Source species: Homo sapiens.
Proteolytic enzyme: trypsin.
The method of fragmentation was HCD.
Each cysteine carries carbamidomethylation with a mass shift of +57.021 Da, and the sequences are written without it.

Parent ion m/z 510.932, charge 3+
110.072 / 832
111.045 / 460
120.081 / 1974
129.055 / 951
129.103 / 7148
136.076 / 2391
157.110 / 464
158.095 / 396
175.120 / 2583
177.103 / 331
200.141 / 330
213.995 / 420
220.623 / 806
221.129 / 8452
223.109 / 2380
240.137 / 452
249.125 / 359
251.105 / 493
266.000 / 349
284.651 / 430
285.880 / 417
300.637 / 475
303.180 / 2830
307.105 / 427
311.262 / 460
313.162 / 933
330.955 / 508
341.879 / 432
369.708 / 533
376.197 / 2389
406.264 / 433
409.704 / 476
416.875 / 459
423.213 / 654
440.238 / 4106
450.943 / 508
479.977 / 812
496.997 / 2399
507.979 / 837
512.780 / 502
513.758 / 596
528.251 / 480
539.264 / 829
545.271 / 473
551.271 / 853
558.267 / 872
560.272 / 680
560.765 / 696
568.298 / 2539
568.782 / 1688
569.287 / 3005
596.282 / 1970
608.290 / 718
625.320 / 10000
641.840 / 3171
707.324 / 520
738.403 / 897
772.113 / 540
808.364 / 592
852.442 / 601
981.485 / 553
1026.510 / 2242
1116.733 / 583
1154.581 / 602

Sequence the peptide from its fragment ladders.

The precursor, m/z 510.932 with charge state 3+, has neutral mass 1529.774 Da.

Start at 19.018 (water plus a proton) and follow the y series from the C-terminus:
y1 175.120: +156.102 = R
y2 303.180: +128.060 = Q
y3 440.238: +137.058 = H
y4 568.298: +128.060 = Q
y5 625.320: +57.022 = G
y6 738.403: +113.083 = L/I
y7 852.442: +114.039 = N
y9 1026.510: +174.068 = tentatively S + S
y10 1154.581: +128.071 = Q
Going from the last y ion to the whole peptide (MH+): 376.20 = unidentified residues

These steps get as far as (376.20 Da)Q(174.068 Da)NLGQHQR, leaving the gaps open. L = Leu or Ile.

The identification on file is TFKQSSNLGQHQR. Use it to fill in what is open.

376.20 = TFK (calculated 376.211)
174.068 = SS (calculated 174.064)
Total: 1529.770 Da calculated, 1529.774 Da from the precursor.

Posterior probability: 99%
Peak labels: 625.320: y5; 221.129: a2; 440.238: y3; 641.840: y11^2; 569.287: y10-NH3^2; 303.180: y2; 175.120: y1; 568.298: y4; 1026.510: y9; 120.081: immonium F; 568.782: y10-H2O^2; 313.162: y5^2; 738.403: y6; 551.271: y4-NH3; 110.072: immonium H; 220.623: y3^2; 608.290: y5-NH3; 423.213: y3-NH3; 1154.581: y10; 852.442: y7; 513.758: y9^2; 369.708: y6^2; 157.110: y1-H2O; 284.651: y4^2; 158.095: y1-NH3; 249.125: b2